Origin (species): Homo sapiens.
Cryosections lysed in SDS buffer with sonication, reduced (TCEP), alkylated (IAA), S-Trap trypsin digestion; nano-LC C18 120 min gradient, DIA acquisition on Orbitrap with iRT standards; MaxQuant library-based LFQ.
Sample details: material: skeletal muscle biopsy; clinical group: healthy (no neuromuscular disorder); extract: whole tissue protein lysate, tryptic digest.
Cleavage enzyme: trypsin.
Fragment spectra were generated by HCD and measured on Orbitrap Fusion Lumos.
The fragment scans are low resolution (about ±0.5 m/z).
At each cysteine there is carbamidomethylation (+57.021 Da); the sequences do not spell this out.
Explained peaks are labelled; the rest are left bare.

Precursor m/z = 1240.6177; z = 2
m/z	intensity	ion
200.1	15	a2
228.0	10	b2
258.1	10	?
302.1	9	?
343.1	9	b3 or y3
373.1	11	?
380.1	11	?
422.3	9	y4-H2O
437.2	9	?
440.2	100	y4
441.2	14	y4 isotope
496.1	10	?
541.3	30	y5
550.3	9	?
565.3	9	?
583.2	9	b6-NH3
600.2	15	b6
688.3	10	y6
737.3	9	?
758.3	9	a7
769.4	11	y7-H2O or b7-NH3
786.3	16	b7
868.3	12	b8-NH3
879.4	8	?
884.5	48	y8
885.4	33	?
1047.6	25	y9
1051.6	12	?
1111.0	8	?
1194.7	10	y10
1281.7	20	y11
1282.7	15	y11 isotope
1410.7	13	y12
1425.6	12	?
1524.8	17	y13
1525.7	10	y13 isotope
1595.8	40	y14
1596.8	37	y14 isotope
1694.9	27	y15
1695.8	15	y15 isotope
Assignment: NIDGEAWVANESFYPVFTPPVK
Estimated confidence: fairly high
Mods: none; Molecular formula: C117H166N26O34; Intensity explained: 77%; Cleavages seen: 13 of 21; Source protein: AMP deaminase 1 (AMPD1, P23109); Measured neutral mass: 2479.221 Da; Stretches of unproven order: N1-I2, D3-A6, P15-V16, P19-K22